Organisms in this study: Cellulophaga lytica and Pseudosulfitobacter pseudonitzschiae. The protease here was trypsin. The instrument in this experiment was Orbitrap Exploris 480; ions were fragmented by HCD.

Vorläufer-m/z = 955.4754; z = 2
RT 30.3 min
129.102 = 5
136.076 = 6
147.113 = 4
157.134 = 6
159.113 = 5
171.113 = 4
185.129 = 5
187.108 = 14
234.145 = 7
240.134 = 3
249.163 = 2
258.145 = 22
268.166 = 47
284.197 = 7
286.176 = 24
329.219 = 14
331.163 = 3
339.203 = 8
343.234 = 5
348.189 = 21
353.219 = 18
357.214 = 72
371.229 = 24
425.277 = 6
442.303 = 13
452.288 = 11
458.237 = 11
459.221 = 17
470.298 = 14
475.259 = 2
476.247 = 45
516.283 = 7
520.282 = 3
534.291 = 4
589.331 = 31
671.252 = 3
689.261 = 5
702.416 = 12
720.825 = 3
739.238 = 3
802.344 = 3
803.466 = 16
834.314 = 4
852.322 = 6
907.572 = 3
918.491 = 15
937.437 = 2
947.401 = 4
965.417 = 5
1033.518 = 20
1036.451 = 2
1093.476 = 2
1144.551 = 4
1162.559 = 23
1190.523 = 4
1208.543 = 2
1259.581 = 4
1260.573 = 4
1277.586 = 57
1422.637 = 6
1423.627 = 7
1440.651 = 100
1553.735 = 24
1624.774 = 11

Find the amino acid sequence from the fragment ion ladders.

The neutral mass of the precursor (m/z 955.4754, 2+) is 1908.936 Da.

The y ions, taken from the C-terminus, build up from water plus a proton (19.018):
y1 147.113: +128.095 = K
y2 234.145: +87.032 = S
y3 348.189: +114.044 = N
y4 476.247: +128.058 = Q
y5 589.331: +113.084 = L/I
y6 702.416: +113.085 = L/I
y7 803.466: +101.050 = T
y8 918.491: +115.025 = D
y9 1033.518: +115.027 = D
y10 1162.559: +129.041 = E
y11 1277.586: +115.027 = D
y12 1440.651: +163.065 = Y
y13 1553.735: +113.084 = L/I
y14 1624.774: +71.039 = A
Whole peptide (MH+) minus the last y ion: 285.17 = an unassigned stretch

Reading from the N-terminal end, the b series starts at a proton (1.007):
b2 187.108: +186.101 = maybe S + V; order not shown
b3 286.176: +99.068 = V
b4 357.214: +71.038 = A
b5 470.298: +113.084 = L/I
b? 1208.543: +738.245 = an unassigned stretch

Reading, N- to C-terminus: [gap 186.101]VALYDEDDTLLQNSK (unresolved stretches are given as masses). Read L as L or I.

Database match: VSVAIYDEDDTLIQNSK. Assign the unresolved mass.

186.101 Da is VS, whose residues add up to 186.100.
Peptide mass: 1908.932 Da (calculated).

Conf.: firm
Fragment assignments:
m/z 1440.651: y12
m/z 357.214: b4
m/z 1277.586: y11
m/z 268.166: b3-H2O
m/z 476.247: y4
m/z 589.331: y5
m/z 1553.735: y13
m/z 371.229: int. SVAI
m/z 286.176: b3
m/z 1162.559: y10
m/z 258.145: int. SVA
m/z 348.189: y3
m/z 1033.518: y9
m/z 459.221: y4-NH3
m/z 803.466: y7
m/z 918.491: y8
m/z 470.298: b5
m/z 187.108: b2
m/z 329.219: a4
m/z 442.303: a5
m/z 702.416: y6
m/z 1624.774: y14
m/z 452.288: b5-H2O
m/z 458.237: y4-H2O
m/z 339.203: b4-H2O
m/z 1423.627: y12-NH3
m/z 284.197: int. VAI
m/z 234.145: y2
m/z 1422.637: y12-H2O
m/z 136.076: imm Y
m/z 157.134: int. AI-CO
m/z 185.129: int. AI
m/z 159.113: a2
m/z 129.102: y1-H2O
m/z 171.113: int. VA
m/z 1260.573: y11-H2O iso1
m/z 1259.581: y11-H2O
m/z 1144.551: y10-H2O
m/z 147.113: y1
m/z 1190.523: b11-H2O
m/z 240.134: int. SVA-H2O
m/z 331.163: y3-NH3
m/z 720.825: y12^2
m/z 1208.543: b11